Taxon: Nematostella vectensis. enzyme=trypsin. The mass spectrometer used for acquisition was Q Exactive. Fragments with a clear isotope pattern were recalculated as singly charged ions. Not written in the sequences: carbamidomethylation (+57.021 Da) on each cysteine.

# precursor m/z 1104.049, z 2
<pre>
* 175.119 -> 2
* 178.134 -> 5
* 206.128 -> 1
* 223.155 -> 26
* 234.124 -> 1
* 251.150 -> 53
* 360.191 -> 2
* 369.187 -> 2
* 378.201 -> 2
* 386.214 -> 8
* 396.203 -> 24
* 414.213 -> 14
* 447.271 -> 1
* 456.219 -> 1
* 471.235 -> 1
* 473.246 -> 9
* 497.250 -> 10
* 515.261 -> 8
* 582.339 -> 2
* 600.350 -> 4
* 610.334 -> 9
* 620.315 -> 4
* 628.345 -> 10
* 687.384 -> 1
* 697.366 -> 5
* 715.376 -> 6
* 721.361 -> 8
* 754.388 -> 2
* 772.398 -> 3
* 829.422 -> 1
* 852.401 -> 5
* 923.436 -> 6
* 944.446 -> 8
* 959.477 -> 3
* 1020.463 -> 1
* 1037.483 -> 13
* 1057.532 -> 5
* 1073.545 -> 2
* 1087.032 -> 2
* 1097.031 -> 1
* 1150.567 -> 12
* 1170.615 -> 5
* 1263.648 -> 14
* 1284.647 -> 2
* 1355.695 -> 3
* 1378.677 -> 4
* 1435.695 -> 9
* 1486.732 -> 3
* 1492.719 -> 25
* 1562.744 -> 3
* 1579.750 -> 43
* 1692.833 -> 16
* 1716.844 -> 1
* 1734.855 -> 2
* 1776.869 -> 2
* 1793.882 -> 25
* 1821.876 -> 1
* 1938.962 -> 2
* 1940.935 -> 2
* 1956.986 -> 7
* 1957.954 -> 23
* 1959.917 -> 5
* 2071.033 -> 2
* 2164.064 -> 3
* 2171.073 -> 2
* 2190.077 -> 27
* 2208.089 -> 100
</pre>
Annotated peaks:
251.150  b2
1579.750  y15
223.155  a2
1793.882  y17
1492.719  y14
396.203  b3-H2O
1692.833  y16
1263.648  y11
414.213  b3
1037.483  y9
1150.567  y10
497.250  b4-H2O
628.345  b5
473.246  y4
610.334  b5-H2O
1435.695  y13
944.446  b9
721.361  y6
515.261  b4
386.214  y3
923.436  y8
715.376  b6
1057.532  b10
697.366  b6-H2O
1170.615  b11
852.401  y7
1378.677  y12
600.350  a5
620.315  y5
1486.732  b14
1355.695  b13
772.398  b7
369.187  y3-NH3
1776.869  y17-NH3
175.119  y1
360.191  internal-LYT-H2O
1284.647  b12
1734.855  b16
754.388  b7-H2O
378.201  internal-LYT
1821.876  b17
829.422  b8
456.219  y4-NH3
1716.844  b16-H2O
1020.463  y9-NH3
687.384  a6
Putative peptide: HLYTLSGGDIINAMTFSPNR
Estimated probability: 99%
Close rivals: none in contention
Chemical formula: C97H151N27O30S
Monoisotopic mass: 2206.0841 Da
Intensity explained: 68%
Measured neutral mass: 2206.083 Da